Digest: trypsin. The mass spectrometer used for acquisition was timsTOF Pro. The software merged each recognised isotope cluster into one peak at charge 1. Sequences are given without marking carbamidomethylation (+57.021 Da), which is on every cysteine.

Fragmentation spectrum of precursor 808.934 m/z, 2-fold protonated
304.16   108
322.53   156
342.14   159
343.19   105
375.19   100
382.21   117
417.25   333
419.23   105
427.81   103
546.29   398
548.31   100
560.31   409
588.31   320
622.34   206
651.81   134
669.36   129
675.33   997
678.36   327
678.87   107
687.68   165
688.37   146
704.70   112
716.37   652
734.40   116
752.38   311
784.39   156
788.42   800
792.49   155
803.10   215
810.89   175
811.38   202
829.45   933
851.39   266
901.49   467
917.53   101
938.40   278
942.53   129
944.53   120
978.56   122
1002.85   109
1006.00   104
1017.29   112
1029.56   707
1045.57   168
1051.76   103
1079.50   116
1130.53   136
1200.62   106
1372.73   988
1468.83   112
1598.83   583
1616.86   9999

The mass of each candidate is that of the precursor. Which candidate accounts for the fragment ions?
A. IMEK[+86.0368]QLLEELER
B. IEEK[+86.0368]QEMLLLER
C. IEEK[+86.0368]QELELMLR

Answer: A
Matched b and y ions: 15 for A, 4 for B and 1 for C.

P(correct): 90%
What each peak is: y2 at 304.16, y3 at 417.25, y4 at 546.29, a4 at 560.31, b4 at 588.31, y9++ at 622.34, y5 at 675.33, y10-NH3++ at 678.36, a5 at 688.37, b5 at 716.37, y11++ at 752.38, y6 at 788.42, b6 at 829.45, y7 at 901.49, b7 at 942.53, y8 at 1029.56, b9 at 1200.62, y10 at 1372.73, precursor at 1616.86